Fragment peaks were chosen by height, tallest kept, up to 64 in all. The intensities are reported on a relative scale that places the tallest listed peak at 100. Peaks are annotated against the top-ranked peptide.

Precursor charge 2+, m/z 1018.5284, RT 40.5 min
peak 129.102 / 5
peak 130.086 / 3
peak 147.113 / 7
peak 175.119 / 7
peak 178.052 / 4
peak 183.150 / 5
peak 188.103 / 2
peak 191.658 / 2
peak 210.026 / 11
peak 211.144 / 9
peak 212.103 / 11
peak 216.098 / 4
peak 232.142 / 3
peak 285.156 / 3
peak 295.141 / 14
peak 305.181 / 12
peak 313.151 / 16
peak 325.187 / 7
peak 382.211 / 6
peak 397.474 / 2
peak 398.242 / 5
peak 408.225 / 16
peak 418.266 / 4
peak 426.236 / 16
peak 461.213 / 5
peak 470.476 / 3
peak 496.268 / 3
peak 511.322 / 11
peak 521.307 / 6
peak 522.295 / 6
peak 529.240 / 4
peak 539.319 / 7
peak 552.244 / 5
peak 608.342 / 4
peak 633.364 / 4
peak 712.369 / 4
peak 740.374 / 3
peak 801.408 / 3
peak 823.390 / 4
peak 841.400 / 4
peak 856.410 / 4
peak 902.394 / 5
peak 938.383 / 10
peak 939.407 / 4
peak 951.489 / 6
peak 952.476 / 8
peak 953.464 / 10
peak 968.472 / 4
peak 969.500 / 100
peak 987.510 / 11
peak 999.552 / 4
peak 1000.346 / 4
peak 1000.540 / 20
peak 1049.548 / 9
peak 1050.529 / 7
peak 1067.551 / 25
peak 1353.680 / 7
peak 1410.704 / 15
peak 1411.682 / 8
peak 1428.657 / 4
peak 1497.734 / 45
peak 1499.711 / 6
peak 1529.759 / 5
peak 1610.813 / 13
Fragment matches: 147.113 (y1 +K); 305.181 (y3 +GT); 418.266 (y4 +L); 633.364 (y6 +NT); 801.408 (y8 +AD(-h2o)); 969.500 (y10 +PA); 1353.680 (y15); 1410.704 (y16 +G); 1497.734 (y17 +S); 1610.813 (y18 +L); 211.144 (b2 +LP); 325.187 (b3 +N); 426.236 (b4 +T); 539.319 (b5 +L); 968.472 (b11); 1067.551 (b12 +V); 129.102 (y1-H2O); 130.086 (y1-NH3); 712.369 (y7-H2O); 951.489 (y10-H2O); 952.476 (y10-NH3); 740.374 (y17-H2O²⁺); 953.464 (y21-NH3²⁺); 408.225 (b4-H2O); 521.307 (b5-H2O); 522.295 (b5-NH3); 608.342 (b6-H2O); 1049.548 (b12-H2O); 1050.529 (b12-NH3); 1499.711 (b17-H2O); 183.150 (a2); 398.242 (a4); 511.322 (a5); 188.103 (int NT-CO); 212.103 (int PN); 216.098 (int NT); 295.141 (int PNT-H2O); 313.151 (int PNT); 382.211 (int NVPA); 552.244 (int PAAD(-h2o)NT)
Matches: {"LPNTLSGGGGNVPAAD(-h2o)NTLGTK": 0.80, "LPNTLSGGGGNVPAADNT(-h2o)LGTK": 0.05}
From protein: IPTL-CTERM protein sorting domain-containing protein (MELA_00855, A0A564ZIL9)
Protein positions: 150-171

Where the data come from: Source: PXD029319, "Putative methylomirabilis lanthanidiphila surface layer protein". The sample was obtained from Candidatus Methylomirabilis lanthanidiphila. Sample conditions: material: enriched S-layer patches from bioreactor enrichment culture; medium: nitrite mineral medium with methane; extract: S-layer enrichment (SDS boiling, ultracentrifugation). Digestion: trypsin. The peptides were measured on Q Exactive.